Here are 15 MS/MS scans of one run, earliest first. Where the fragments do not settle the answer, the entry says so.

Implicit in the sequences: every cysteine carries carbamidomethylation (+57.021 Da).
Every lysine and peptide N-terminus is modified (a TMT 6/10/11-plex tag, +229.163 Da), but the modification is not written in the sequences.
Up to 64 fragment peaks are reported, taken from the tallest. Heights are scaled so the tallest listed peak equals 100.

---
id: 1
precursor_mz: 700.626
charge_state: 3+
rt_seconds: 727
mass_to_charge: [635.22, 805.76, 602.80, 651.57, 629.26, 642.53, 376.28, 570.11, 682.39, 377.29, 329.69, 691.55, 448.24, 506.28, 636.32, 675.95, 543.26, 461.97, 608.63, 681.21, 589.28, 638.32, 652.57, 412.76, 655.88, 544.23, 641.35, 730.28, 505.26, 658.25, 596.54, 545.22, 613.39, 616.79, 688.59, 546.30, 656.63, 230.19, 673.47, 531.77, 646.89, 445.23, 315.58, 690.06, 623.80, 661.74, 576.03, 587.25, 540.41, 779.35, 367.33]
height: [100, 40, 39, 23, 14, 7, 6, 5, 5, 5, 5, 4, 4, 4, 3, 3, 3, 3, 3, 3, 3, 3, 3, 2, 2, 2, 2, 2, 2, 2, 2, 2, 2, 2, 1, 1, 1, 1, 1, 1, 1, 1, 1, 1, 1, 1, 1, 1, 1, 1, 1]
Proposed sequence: KAPS[+79.9663]AS[+79.9663]DS[+79.9663]DS[+79.9663]K
Confidence: likely, 80%
Other contenders: nothing close
Ion assignments:
376.28	y1
412.76	b4-H3PO4²⁺
448.24	b5-H3PO4²⁺
543.26	y2
589.28	b7-H3PO4²⁺
629.26	b7-H2O²⁺
638.32	b7²⁺
730.28	b9-H3PO4²⁺

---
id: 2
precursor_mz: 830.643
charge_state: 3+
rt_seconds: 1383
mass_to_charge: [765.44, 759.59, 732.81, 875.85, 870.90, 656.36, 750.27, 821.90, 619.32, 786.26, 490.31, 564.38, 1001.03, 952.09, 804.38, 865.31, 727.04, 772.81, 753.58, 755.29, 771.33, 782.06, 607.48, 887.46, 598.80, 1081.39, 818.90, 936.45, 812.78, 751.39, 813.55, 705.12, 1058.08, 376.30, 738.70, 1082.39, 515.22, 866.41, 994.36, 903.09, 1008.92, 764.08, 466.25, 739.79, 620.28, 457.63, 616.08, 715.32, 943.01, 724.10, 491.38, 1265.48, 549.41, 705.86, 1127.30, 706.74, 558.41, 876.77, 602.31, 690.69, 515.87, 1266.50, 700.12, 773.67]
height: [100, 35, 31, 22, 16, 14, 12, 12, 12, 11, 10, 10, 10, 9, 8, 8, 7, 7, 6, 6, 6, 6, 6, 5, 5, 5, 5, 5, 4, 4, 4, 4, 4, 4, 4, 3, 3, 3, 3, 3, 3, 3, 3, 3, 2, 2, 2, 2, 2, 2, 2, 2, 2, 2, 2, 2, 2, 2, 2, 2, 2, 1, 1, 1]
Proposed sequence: YRS[+79.9663]S[+79.9663]EDS[+79.9663]DSEDMENK
Confidence: probable, 85%
Other contenders: YRS[+79.9663]S[+79.9663]EDSDS[+79.9663]EDMENK - unlikely, 5%
Same sequence; the site is what is uncertain.
Modified residues: phosphorylation on S3, phosphorylation on S4 and phosphorylation on S7
Protein match: Probable ATP-dependent RNA helicase DDX10 (DDX10, Q13206)
Ion assignments (first sequence):
376.30	y1
457.63	b5-H3PO4²⁺
490.31	y2
491.38	y2 13C
515.22	b6-H3PO4²⁺
564.38	b6²⁺
619.32	y3
620.28	y3 13C
656.36	b8-H3PO4²⁺
705.12	b8²⁺
750.27	y4
751.39	y4 13C
755.29	y11-H3PO4²⁺
764.08	b10-H3PO4²⁺
804.38	y11²⁺ or b10-H2O²⁺
821.90	b11-H3PO4²⁺
865.31	y5
866.41	y5 13C
870.90	b11²⁺
887.46	b12-H3PO4²⁺
936.45	b12²⁺
952.09	b13-H3PO4²⁺
1001.03	b13²⁺
1008.92	b14-H3PO4²⁺
1081.39	y7
1082.39	y7 13C
1127.30	b6
1265.48	y9-H3PO4
1266.50	y9-H3PO4 13C

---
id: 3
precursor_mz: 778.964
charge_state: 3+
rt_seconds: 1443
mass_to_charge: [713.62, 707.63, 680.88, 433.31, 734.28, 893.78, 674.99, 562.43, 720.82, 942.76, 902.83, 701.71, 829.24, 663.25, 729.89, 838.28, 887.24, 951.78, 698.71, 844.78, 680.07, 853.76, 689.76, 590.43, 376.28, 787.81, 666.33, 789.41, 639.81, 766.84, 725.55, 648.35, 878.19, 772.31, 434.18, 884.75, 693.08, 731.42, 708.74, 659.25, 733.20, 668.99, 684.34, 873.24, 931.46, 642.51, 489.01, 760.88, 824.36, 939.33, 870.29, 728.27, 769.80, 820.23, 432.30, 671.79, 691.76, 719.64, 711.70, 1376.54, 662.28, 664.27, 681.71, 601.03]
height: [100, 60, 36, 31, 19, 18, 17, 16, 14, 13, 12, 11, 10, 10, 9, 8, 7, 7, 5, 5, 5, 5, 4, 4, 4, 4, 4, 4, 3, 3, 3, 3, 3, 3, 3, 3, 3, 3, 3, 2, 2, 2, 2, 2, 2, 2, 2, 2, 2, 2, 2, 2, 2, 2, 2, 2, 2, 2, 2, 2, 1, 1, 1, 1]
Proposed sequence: ASTTS[+79.9663]LS[+79.9663]GS[+79.9663]DS[+79.9663]ETEGK
Confidence: likely, 75%
Other contenders: nothing close
Ion assignments:
376.28	y1
433.31	y2
434.18	y2 13C
562.43	y3
590.43	b4
639.81	b10-H3PO4²⁺
659.25	b5-H3PO4
663.25	y4
664.27	y4 13C
684.34	y10-H3PO4²⁺
733.20	y10²⁺
787.81	b12-H3PO4²⁺
824.36	y12-H3PO4²⁺
838.28	b13-H3PO4²⁺
873.24	y12²⁺
887.24	b13²⁺
902.83	b14-H3PO4²⁺
931.46	b15-H3PO4²⁺
939.33	b7-H3PO4
942.76	b14-H2O²⁺
951.78	b14²⁺
1376.54	b10

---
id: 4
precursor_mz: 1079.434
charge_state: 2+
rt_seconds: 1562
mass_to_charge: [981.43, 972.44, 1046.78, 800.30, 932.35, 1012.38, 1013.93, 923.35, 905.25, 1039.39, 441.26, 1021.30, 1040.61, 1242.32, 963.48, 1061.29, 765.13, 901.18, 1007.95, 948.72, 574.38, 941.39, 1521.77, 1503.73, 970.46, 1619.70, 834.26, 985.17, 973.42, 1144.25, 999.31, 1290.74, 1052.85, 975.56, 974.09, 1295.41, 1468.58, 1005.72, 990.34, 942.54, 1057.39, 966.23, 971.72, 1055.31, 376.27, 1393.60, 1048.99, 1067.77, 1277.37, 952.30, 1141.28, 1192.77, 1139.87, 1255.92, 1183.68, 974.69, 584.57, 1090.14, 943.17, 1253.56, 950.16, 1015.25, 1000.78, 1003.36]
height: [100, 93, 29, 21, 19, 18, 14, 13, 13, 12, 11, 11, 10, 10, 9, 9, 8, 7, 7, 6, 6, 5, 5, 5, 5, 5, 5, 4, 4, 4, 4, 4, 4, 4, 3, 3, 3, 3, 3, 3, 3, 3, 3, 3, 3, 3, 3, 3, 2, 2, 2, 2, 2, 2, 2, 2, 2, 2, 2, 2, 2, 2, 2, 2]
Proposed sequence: AAS[+79.9663]PES[+79.9663]ASS[+79.9663]TPESLQAR
Confidence: possible, 50%
Other contenders: AAS[+79.9663]PES[+79.9663]ASST[+79.9663]PESLQAR - unlikely, 35%; AAS[+79.9663]PES[+79.9663]AS[+79.9663]STPESLQAR - unlikely, 10%
Same sequence; the site is what is uncertain.
Protein match: Centromere protein T (CENPT, Q96BT3)
Ion assignments (first sequence):
441.26	b3-H3PO4
574.38	y5
765.13	b5
800.30	y7
834.26	b6-H3PO4
905.25	b7-H3PO4
932.35	b6
970.46	y9-H3PO4
985.17	b7-H2O
1003.36	b7
1057.39	y10-H3PO4
1090.14	b8
1295.41	y12-H3PO4
1393.60	y12
1619.70	y14

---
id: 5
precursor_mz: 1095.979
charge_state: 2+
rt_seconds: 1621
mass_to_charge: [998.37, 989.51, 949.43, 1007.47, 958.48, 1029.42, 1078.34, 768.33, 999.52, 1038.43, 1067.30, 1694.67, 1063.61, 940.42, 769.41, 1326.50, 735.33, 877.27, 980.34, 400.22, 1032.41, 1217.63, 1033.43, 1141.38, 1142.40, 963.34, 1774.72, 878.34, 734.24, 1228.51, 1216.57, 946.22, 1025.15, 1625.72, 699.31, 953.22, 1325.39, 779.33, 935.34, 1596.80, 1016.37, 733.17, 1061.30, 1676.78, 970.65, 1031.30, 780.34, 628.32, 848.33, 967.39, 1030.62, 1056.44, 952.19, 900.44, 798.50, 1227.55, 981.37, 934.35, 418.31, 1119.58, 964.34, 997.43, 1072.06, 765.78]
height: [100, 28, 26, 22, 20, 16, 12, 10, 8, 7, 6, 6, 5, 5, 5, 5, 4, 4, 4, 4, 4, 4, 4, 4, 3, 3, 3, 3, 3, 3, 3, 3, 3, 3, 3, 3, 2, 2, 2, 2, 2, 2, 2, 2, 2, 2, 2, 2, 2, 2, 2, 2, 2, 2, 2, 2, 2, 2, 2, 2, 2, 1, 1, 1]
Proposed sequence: STPLAS[+79.9663]PSPS[+79.9663]PGRS[+79.9663]PQR
Confidence: likely, 65%
Other contenders: STPLAS[+79.9663]PS[+79.9663]PSPGRS[+79.9663]PQR - unlikely, 15%
Same sequence; the site is what is uncertain.
Protein match: Protein ELYS (AHCTF1, Q8WYP5)
Ion assignments (first sequence):
628.32	b4
699.31	b5
733.17	y13-H3PO4²⁺
768.33	b6-H3PO4
769.41	b6-H3PO4 13C
779.33	y7-H3PO4
848.33	b6-H2O
877.27	y7
935.34	a7
946.22	y8-H3PO4
963.34	b7
964.34	b7 13C
1032.41	b8-H2O
1141.38	y9
1216.57	b10-H3PO4
1227.55	y11-H3PO4
1228.51	y10
1325.39	y11
1676.78	y14
1774.72	b14-NH3

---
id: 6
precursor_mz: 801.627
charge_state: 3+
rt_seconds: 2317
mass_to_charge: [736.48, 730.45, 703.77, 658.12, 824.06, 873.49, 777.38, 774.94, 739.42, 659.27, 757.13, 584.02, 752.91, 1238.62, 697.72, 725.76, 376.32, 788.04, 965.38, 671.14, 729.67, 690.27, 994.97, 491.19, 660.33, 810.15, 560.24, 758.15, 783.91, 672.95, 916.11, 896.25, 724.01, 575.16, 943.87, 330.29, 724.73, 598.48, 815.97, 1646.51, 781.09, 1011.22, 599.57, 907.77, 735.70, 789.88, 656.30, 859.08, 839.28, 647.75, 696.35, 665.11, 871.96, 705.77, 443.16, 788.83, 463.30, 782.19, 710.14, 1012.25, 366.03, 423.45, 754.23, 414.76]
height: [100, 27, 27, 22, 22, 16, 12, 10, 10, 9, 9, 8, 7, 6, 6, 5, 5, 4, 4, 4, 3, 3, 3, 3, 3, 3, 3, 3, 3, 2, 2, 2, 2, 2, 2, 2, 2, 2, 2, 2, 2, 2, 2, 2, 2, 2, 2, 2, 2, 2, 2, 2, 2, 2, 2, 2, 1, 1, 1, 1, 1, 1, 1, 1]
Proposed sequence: VVS[+79.9663]DADDS[+79.9663]DS[+79.9663]DAVS[+79.9663]DK
Confidence: probable, 90%
Other contenders: nothing close
Modified residues: phosphorylation on S3, phosphorylation on S8, phosphorylation on S10 and phosphorylation on S14
Protein match: Protein IWS1 homolog (IWS1, Q96ST2)
Ion assignments:
330.29	y4-H3PO4²⁺
376.32	y1
491.19	y2
560.24	y3-H3PO4
658.12	y3
730.45	y5-H3PO4 or b10²⁺
739.42	b11-H3PO4²⁺
757.13	y4
758.15	y4 13C
774.94	b12-H3PO4²⁺
788.04	b11²⁺
810.15	y5-H2O
824.06	b12²⁺ or b13-H3PO4²⁺
873.49	b13²⁺
896.25	b6
965.38	b15-H3PO4²⁺
1646.51	b12

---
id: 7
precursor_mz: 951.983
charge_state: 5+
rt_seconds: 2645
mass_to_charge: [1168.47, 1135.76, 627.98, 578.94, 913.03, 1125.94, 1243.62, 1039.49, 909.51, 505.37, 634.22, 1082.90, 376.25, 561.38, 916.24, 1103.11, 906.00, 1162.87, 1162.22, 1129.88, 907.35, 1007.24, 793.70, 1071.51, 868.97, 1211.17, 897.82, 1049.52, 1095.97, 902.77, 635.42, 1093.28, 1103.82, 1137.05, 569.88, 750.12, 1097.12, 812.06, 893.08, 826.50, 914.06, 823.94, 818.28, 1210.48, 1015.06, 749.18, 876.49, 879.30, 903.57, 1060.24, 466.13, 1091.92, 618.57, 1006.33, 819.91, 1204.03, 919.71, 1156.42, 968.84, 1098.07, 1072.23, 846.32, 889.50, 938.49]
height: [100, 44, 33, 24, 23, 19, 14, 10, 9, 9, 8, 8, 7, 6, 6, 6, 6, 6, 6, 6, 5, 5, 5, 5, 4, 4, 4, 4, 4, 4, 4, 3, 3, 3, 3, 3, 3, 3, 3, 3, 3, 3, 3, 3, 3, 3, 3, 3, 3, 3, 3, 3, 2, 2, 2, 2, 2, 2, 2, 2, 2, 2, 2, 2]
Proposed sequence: ANS[+79.9663]DDERPVAS[+79.9663]DNDDEKQNS[+79.9663]DDEEQPQLS[+79.9663]DEEK
Confidence: probable, 85%
Other contenders: nothing close
Modified residues: phosphorylation on S3, phosphorylation on S11, phosphorylation on S20 and phosphorylation on S29
Protein match: RNA polymerase-associated protein LEO1 (LEO1, Q8WVC0)
Ion assignments:
376.25	y1
505.37	y2
578.94	y8-H3PO4²⁺
627.98	y8²⁺
634.22	y3
749.18	y4
818.28	y5-H3PO4
889.50	b14-H3PO4²⁺
916.24	y5
1039.49	b22³⁺
1135.76	b25-H3PO4³⁺
1156.42	y8-H3PO4
1168.47	b25³⁺

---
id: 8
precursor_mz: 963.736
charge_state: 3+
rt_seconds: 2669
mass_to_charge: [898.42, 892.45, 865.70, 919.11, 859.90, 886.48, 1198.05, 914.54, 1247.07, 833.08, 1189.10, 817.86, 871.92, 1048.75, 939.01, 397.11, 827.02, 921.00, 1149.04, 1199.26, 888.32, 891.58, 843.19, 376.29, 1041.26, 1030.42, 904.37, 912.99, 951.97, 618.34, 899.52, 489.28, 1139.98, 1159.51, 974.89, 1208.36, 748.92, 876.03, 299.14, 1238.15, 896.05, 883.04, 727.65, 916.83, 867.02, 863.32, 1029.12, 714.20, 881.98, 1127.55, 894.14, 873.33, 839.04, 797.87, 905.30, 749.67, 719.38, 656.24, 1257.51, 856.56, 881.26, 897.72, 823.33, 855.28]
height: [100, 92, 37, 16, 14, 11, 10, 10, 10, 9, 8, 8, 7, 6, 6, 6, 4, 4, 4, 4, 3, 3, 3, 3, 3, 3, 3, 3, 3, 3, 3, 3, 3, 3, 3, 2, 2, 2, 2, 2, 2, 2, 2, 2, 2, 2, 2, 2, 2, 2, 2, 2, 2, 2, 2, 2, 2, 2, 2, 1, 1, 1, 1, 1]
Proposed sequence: S[+79.9663]PGYES[+79.9663]ESS[+79.9663]RYESQNTELK
Confidence: possible, 60%
Other contenders: S[+79.9663]PGYES[+79.9663]ES[+79.9663]SRYESQNTELK - unlikely, 30%
Same sequence; the site is what is uncertain.
Protein match: Zinc finger protein 768 (ZNF768, Q9H5H4)
Ion assignments (first sequence):
376.29	y1
397.11	b1
489.28	y2
618.34	y3
748.92	y10²⁺
827.02	y12-H3PO4²⁺
843.19	b5
876.03	y12²⁺
891.58	y13-H3PO4²⁺
974.89	y14-H3PO4²⁺
1041.26	b7-H3PO4
1159.51	y8-H2O
1198.05	y18-H3PO4²⁺
1247.07	y18²⁺

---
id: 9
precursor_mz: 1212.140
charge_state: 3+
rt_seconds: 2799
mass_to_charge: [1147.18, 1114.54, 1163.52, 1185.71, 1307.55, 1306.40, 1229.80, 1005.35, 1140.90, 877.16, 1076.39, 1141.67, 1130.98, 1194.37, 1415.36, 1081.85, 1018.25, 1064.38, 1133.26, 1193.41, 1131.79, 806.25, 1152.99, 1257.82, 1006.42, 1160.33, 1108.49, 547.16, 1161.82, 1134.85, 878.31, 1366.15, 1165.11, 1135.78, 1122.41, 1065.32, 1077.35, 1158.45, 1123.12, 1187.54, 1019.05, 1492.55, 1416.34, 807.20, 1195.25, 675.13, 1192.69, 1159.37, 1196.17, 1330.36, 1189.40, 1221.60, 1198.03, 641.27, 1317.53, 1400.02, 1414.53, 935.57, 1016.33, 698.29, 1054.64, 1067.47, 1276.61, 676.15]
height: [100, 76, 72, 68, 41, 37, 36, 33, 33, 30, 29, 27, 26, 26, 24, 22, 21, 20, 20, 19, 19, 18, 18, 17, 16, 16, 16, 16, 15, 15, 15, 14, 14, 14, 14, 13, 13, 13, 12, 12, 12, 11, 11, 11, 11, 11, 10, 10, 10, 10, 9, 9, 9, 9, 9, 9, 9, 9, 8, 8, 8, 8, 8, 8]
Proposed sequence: ADM[+15.9949]EENEEIS[+79.9663]S[+79.9663]DEEETNVTAQAMQSNNGR selected as M+1
Confidence: possible, 50%
Other contenders: ADM[+15.9949]EENEEIS[+79.9663]S[+79.9663]DEEETN[+0.9840]VTAQAMQSNNGR - unlikely, 15%; ADM[+15.9949]EENEEISS[+79.9663]DEEET[+79.9663]NVTAQAMQSNNGR selected as M+1 - unlikely, 10%; ADM[+15.9949]EENEEIS[+79.9663]SDEEET[+79.9663]NVTAQAMQSNNGR selected as M+1 - unlikely, 5%
Ion assignments (first sequence):
547.16	y5
675.13	y6
806.25	y7
807.20	y7 13C
877.16	y8
878.31	y8 13C
1005.35	y9
1006.42	y9 13C
1064.38	b7
1065.32	b7 13C
1076.39	y10
1077.35	y10 13C
1122.41	b16²⁺
1193.41	b8
1276.61	y12
1306.40	b9
1414.53	b22²⁺

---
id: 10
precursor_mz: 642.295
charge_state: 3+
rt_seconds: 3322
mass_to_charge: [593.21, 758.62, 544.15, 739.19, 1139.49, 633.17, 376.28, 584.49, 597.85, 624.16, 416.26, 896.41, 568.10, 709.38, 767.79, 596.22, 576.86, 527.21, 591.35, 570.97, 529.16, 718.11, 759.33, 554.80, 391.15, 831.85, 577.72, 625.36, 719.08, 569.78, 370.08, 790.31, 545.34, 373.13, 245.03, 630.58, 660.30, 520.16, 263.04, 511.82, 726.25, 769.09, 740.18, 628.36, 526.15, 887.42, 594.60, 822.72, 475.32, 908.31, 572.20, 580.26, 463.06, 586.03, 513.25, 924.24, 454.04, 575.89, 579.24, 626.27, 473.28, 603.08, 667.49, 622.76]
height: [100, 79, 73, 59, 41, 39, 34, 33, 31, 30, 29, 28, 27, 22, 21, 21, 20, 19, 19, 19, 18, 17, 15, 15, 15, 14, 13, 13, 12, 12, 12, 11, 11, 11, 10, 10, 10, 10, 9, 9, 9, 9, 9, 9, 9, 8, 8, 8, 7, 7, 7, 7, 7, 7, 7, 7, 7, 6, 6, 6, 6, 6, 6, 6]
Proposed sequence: SSS[+79.9663]PAPADIAQTVQED
Confidence: likely, 65%
Other contenders: SS[+79.9663]SPAPADIAQTVQED - unlikely, 15%; S[+79.9663]SSPAPADIAQTVQED - unlikely, 10%
Same sequence; the site is what is uncertain.
Protein match: Ras GTPase-activating protein-binding protein 1 (G3BP1, Q13283)
Ion assignments (first sequence):
245.03	y2-H2O
263.04	y2
373.13	y3-H2O
376.28	a2
391.15	y3
463.06	b8-H3PO4²⁺
511.82	b8²⁺
554.80	b10-H3PO4²⁺
568.10	b9²⁺
591.35	y5
709.38	b12-H2O²⁺
739.19	b5
740.18	b5 13C
767.79	b13²⁺
790.31	y7
831.85	b14²⁺
887.42	b15-H2O²⁺
896.41	b15²⁺
924.24	b8-H3PO4

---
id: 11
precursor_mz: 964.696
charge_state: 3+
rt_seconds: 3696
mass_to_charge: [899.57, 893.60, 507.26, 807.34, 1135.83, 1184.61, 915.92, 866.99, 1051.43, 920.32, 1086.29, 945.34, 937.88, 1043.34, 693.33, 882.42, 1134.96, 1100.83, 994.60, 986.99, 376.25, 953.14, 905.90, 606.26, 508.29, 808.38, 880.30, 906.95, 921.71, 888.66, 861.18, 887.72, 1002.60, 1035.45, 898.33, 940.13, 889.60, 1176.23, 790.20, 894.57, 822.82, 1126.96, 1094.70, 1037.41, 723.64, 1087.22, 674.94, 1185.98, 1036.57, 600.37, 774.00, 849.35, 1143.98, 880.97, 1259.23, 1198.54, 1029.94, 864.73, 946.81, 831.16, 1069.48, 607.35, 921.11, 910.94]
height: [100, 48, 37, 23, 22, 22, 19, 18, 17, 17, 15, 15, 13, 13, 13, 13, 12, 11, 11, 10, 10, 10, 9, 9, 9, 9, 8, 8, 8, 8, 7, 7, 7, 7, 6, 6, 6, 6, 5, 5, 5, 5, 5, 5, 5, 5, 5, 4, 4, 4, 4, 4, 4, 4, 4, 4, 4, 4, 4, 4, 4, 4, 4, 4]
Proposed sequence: RVDS[+79.9663]DS[+79.9663]DS[+79.9663]DS[+79.9663]EDDINSVMK
Confidence: probable, 90%
Other contenders: nothing close
Modified residues: phosphorylation on S4, phosphorylation on S6, phosphorylation on S8 and phosphorylation on S10
Protein match: Nipped-B-like protein (NIPBL, Q6KC79)
Ion assignments:
376.25	y1
507.26	y2
508.29	y2 13C
600.37	b3
606.26	y3
607.35	y3 13C
693.33	y4
807.34	y5
808.38	y5 13C
822.82	b11-H3PO4²⁺
864.73	y12²⁺
880.30	b12-H3PO4²⁺
882.42	b5
920.32	b12-H2O²⁺ or y6
937.88	b13-H3PO4²⁺
986.99	b13²⁺
994.60	b14-H3PO4²⁺
1035.45	y7
1036.57	y7 13C
1043.34	b14²⁺
1051.43	b15-H3PO4²⁺
1094.70	b16-H3PO4²⁺
1100.83	b15²⁺
1134.96	b16-H2O²⁺

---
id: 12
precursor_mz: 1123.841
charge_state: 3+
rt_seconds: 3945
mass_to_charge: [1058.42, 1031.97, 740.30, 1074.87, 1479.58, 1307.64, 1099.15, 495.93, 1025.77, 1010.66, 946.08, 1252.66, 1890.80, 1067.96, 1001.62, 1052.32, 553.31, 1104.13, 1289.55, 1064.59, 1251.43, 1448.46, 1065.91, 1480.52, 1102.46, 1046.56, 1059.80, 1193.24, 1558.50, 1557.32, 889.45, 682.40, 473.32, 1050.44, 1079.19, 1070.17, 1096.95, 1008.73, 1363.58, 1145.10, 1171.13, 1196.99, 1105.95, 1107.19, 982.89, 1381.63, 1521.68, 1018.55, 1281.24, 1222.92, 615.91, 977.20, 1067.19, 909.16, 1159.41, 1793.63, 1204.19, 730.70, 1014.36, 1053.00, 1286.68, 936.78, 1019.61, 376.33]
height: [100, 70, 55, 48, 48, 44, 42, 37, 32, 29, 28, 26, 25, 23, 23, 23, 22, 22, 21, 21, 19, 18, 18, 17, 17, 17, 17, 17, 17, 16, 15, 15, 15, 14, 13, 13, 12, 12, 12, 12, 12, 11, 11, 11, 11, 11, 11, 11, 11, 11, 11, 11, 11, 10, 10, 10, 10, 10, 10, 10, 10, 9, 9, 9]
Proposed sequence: TLS[+79.9663]PTPASATAPTSQGIPTS[+79.9663]DEES[+79.9663]TPK
Confidence: possible, 45%
Other contenders: TLSPT[+79.9663]PASATAPTSQGIPTS[+79.9663]DEES[+79.9663]TPK - unlikely, 25%; T[+79.9663]LSPTPASATAPTSQGIPTSDEES[+79.9663]T[+79.9663]PK - unlikely, 15%
Same sequence; the site is what is uncertain.
Protein match: Inner centromere protein (INCENP, Q9NQS7)
Ion assignments (first sequence):
376.33	y1
473.32	y2
740.30	y10²⁺
889.45	y13²⁺ or b16²⁺
946.08	b17²⁺
1018.55	y17-H3PO4²⁺
1031.97	y16²⁺
1046.56	b8-H2O
1058.42	y17-H2O²⁺
1064.59	b8
1067.96	y17²⁺
1196.99	y20²⁺
1281.24	y22²⁺ or y8
1289.55	b11-H2O
1307.64	b11
1381.63	y10-H3PO4
1479.58	y10
1480.52	y10 13C
1890.80	b17

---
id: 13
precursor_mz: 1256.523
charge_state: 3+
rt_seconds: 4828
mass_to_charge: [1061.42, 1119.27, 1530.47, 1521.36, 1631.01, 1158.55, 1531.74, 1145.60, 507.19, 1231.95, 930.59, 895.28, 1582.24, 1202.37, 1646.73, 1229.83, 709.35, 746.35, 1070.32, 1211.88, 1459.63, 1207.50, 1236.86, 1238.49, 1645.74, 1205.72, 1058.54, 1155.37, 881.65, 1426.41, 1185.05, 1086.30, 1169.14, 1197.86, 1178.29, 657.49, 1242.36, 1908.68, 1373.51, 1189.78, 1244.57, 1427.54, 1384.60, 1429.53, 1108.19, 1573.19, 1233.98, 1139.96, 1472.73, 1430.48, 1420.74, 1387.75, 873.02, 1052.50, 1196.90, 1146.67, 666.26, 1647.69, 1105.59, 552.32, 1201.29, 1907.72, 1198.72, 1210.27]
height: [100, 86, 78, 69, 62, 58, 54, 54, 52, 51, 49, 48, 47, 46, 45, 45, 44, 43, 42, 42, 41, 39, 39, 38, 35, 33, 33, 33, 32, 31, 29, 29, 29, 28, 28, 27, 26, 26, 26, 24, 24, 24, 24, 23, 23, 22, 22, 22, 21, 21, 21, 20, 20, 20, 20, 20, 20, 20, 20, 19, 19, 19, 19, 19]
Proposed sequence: RSSS[+79.9663]EDDDLDVESDFDDASINSYSVSDGSTSR selected as M+1
Confidence: unlikely, 30%
Other contenders: RS[+79.9663]SSEDDDLDVESDFDDASINSYSVSDGSTSR selected as M+1 - unlikely, 30%; RSS[+79.9663]SEDDDLDVESDFDDASINSYSVSDGSTSR selected as M+1 - unlikely, 30%
Same sequence; the site is what is uncertain.
Protein match: Chromodomain-helicase-DNA-binding protein 4 (CHD4, Q14839)
Ion assignments (first sequence):
507.19	y5
552.32	b8-H3PO4²⁺
666.26	b10-H3PO4²⁺
709.35	y7
873.02	b13²⁺
895.28	y9
930.59	b14²⁺
1052.50	b16-H2O²⁺
1058.54	y10
1061.42	b16²⁺
1070.32	b17-H3PO4²⁺
1086.30	b7
1105.59	b18-H3PO4²⁺
1119.27	b17²⁺
1145.60	y11
1146.67	y11 13C
1197.86	b19²⁺
1201.29	b8
1205.72	b20-H3PO4²⁺
1242.36	y12-NH3
1387.75	b23-H3PO4²⁺
1429.53	b10
1430.48	b10 13C
1459.63	y14
1530.47	y15
1573.19	b26²⁺
1631.01	b27²⁺
1645.74	y16
1646.73	b13-H3PO4
1907.72	y18
1908.68	b15-H3PO4

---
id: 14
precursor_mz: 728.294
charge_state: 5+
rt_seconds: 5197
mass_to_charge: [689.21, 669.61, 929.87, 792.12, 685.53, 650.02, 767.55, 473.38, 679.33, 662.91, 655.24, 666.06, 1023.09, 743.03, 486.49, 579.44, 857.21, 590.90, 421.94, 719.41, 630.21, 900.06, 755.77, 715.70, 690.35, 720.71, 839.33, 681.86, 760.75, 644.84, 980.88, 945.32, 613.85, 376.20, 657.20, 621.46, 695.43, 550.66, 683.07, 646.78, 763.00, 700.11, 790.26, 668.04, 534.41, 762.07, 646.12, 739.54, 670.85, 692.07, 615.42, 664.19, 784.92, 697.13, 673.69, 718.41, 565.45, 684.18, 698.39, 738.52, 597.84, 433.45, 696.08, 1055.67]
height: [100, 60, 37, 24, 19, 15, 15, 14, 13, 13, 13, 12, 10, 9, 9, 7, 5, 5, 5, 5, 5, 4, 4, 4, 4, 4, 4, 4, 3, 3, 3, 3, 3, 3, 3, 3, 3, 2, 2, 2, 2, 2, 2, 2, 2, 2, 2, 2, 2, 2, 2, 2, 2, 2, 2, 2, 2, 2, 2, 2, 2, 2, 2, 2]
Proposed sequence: IHDLEDDLEMS[+79.9663]S[+79.9663]DAS[+79.9663]DAS[+79.9663]GEEGGRVPK
Confidence: probable, 90%
Other contenders: nothing close
Modified residues: phosphorylation on S11, phosphorylation on S12, phosphorylation on S15 and phosphorylation on S18
Protein match: General transcription factor IIF subunit 1 (GTF2F1, P35269)
Ion assignments:
376.20	y1
473.38	y2
486.49	y7²⁺
613.85	y10-H3PO4²⁺
655.24	b9²⁺
662.91	y10²⁺
767.55	y5-H2O
945.32	b13²⁺
980.88	b14²⁺
1023.09	b24³⁺ or b25-H3PO4³⁺

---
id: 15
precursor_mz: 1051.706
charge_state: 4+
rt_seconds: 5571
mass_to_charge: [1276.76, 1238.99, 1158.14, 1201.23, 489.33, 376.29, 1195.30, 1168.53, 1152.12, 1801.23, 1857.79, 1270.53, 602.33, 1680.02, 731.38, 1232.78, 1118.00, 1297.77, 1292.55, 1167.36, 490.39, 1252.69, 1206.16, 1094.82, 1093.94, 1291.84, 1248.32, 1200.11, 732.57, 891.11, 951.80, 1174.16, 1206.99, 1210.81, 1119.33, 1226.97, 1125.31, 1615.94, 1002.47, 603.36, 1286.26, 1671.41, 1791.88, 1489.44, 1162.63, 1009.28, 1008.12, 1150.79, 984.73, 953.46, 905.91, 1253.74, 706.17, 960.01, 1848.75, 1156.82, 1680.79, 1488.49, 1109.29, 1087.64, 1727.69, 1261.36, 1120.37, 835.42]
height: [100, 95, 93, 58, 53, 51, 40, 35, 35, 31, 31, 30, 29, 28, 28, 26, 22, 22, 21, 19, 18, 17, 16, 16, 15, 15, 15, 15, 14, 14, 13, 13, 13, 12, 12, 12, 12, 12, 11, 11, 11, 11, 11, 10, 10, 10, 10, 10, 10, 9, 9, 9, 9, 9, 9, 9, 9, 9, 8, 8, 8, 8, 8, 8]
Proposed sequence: MESEGGAEDS[+79.9663]AEEGDPLDDDVNEDQGDDQLELIK selected as M+1
Confidence: likely, 65%
Other contenders: MES[+79.9663]EGGAEDSAEEGDPLDDDVNEDQGDDQLELIK selected as M+1 - unlikely, 25%
Same sequence; the site is what is uncertain.
Protein match: Heterogeneous nuclear ribonucleoprotein C-like 1 (HNRNPCL1, O60812)
Ion assignments (first sequence):
376.29	y1
489.33	y2
490.39	y2 13C
602.33	y3
603.36	y3 13C
706.17	b4
731.38	y4
732.57	y4 13C
1002.47	b8-H2O
1087.64	y7
1152.12	y18²⁺
1615.94	b28²⁺
1680.02	b29²⁺
1801.23	b31²⁺

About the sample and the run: Species of origin: Homo sapiens. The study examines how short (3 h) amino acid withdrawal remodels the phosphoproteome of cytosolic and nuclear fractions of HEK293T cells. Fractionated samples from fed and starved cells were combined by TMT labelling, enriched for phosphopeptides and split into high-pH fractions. Sample details: strain: HEK293T; material: cells; extract: phosphopeptide enrichment (Fe-NTA); fraction: 2. Protease: trypsin. Setup: Orbitrap Fusion Lumos, CID. Fragment masses are of low resolution, good to about 0.5 m/z.